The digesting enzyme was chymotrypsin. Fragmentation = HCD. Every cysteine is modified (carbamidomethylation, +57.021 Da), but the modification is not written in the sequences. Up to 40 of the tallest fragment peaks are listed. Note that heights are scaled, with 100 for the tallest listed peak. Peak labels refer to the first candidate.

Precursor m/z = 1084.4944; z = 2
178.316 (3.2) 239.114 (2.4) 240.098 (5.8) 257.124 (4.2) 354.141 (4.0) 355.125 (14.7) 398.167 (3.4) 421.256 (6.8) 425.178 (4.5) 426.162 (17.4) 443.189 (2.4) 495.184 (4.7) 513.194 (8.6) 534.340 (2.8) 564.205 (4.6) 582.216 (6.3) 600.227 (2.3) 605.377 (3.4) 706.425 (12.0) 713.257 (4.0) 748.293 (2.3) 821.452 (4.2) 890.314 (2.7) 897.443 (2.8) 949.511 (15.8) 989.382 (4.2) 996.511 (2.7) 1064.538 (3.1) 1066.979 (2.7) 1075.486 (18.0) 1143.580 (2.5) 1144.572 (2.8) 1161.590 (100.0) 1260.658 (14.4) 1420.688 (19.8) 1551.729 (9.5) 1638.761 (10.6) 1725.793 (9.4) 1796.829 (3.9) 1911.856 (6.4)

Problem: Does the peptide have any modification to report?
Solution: Yes, the peptide bears deamidation on N3.

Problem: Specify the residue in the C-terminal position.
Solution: That is phenylalanine (F).

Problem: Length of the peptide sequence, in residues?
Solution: Residues: 19.

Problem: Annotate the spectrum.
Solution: 1161.590 = y10; 1420.688 = y12; 1075.486 = precursor-H2O++; 426.162 = b4-NH3; 949.511 = y8; 355.125 = b3-NH3; 1260.658 = y11; 706.425 = y6; 1638.761 = y14; 1551.729 = y13; 1725.793 = y15; 513.194 = b5-NH3; 421.256 = y3; 1911.856 = y17; 240.098 = b2-NH3; 425.178 = b4-H2O; 821.452 = y7; 257.124 = b2; 989.382 = b9-H2O; 354.141 = b3-H2O; 1796.829 = y16; 605.377 = y5; 1064.538 = y9; 1144.572 = y10-NH3; 534.340 = y4; 890.314 = b8-H2O; 1143.580 = y10-H2O; 443.189 = b4; 239.114 = b2-H2O; 748.293 = b7; 600.227 = b6-NH3

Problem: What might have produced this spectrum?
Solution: QQN(deam)ASSMCVPDQDTAIRVF
Estimated confidence: 0.99